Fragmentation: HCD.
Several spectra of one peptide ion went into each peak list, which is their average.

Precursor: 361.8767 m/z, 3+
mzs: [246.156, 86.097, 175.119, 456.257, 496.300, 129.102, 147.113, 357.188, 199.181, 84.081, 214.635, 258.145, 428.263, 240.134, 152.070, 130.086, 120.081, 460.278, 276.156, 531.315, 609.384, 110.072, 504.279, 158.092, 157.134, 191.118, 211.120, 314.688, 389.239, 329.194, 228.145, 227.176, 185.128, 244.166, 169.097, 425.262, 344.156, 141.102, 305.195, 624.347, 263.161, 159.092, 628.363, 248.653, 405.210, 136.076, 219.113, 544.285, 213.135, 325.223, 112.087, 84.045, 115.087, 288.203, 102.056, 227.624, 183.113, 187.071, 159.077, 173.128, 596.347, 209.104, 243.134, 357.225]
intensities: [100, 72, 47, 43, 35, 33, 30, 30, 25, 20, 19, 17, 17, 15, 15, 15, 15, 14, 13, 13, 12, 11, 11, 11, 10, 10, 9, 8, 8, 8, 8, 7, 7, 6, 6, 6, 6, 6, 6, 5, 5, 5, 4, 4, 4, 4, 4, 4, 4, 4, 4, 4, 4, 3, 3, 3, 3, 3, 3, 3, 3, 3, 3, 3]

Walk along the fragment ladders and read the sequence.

Since the precursor at m/z 361.8767 has charge 3+, its neutral mass is 1082.608 Da.

y series | from C-terminus | start H2O + H+ (19.018):
y1 147.113: +128.095 = K
y2 276.156: +129.043 = tentatively E
y3 389.239: +113.083 = L/I
y4 460.278: +71.039 = A
y5 531.315: +71.037 = A
y6 628.363: +97.048 = P
Whole peptide (MH+) minus the last y ion: 455.25 = a gap, not read here

b ions read from the N-terminal end; the starting point is a proton (1.007):
b2 228.145: +227.138 = a gap (could be A + R, or L/I + N, or Q + V, in either order)
b3 357.188: +129.043 = E
b4 456.257: +99.069 = V
b6 624.347: +168.090 = a gap (could be A + P, in either order)

So far the sequence reads {227.138}EVPAAL{129.043}K, with masses in place of the unread parts. I and L are not distinguished.

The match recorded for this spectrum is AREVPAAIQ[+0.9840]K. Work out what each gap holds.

AR accounts for the 227.138 gap (calc. 227.138).
Q[+0.9840] accounts for the 129.043 gap (calc. 129.043).
The whole peptide comes to 1082.608 Da, against 1082.608 measured.

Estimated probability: 99%
Matched peaks:
147.113: y1
276.156: y2
389.239: y3
460.278: y4
531.315: y5
628.363: y6
314.688: y6^2
228.145: b2
357.188: b3
456.257: b4
624.347: b6
129.102: y1-H2O
130.086: y1-NH3
258.145: y2-H2O
211.120: b2-NH3
329.194: a3
428.263: a4
596.347: a6
240.134: int. PAA
84.045: imm. E-H2O
84.081: imm. K-NH3
86.097: imm. L/I
102.056: imm. E
112.087: imm. R-NH3